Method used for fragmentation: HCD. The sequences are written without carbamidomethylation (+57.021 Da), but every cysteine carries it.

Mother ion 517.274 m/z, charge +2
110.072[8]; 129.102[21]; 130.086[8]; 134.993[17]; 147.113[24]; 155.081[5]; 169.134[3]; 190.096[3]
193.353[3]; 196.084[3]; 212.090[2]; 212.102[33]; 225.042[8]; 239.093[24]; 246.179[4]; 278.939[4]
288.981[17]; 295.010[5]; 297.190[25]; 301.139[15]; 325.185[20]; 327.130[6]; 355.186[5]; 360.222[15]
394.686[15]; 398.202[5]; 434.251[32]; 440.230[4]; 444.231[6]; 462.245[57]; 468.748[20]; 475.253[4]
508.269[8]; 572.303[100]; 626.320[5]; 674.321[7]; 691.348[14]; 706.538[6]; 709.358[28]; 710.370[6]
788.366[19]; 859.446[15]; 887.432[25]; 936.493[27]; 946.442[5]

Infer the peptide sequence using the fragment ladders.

The neutral mass calculated from the precursor m/z 517.274 and charge 2+ is 1032.533 Da.

From the C-terminus, the y series, with water plus one proton (19.018) as its origin:
y1 147.113: +128.095 = K
y2 246.179: +99.066 = V
y3 360.222: +114.043 = N
y4 475.253: +115.031 = D
y5 572.303: +97.050 = P
y6 709.358: +137.055 = H
y 936.493: +227.135 = a gap that fits A + R, or L/I + N, or Q + V (order open)
From: last y ion; to: whole peptide (MH+); difference: 97.05 = P

Reading from the N-terminal end, the b series starts at a proton (1.007):
b2 155.081: +154.074 = a gap that fits G + P (order open)
b3 212.102: +57.021 = G
b4 325.185: +113.083 = L/I
b5 462.245: +137.060 = H
b7 674.321: +212.076 = a gap that fits D + P (order open)
b8 788.366: +114.045 = N
b9 887.432: +99.066 = V
From the last b ion up to MH+ less water: 128.10 = K

From b 155.081, y 936.493 and the neutral mass: 57.03 = G

Peptide matched to the spectrum: PGGLHPDNVK, computed mass 1032.535 Da. Caveat: nothing in these steps tells L from I.

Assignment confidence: secure
Fragment annotation: y1 at 147.11; y2 at 246.18; y3 at 360.22; y4 at 475.25; y5 at 572.30; y6 at 709.36; y6 2+ at 355.19; y8 2+ at 440.23; y9 at 936.49; y9 2+ at 468.75; b2 at 155.08; b3 at 212.10; b4 at 325.19; b5 at 462.25; b7 at 674.32; b8 at 788.37; b8 2+ at 394.69; b9 at 887.43; y1-H2O at 129.10; y1-NH3 at 130.09; y6-H2O at 691.35; b5-H2O at 444.23; a4 at 297.19; a5 at 434.25; p-H2O 2+ at 508.27; internal PDN at 327.13; immonium H at 110.07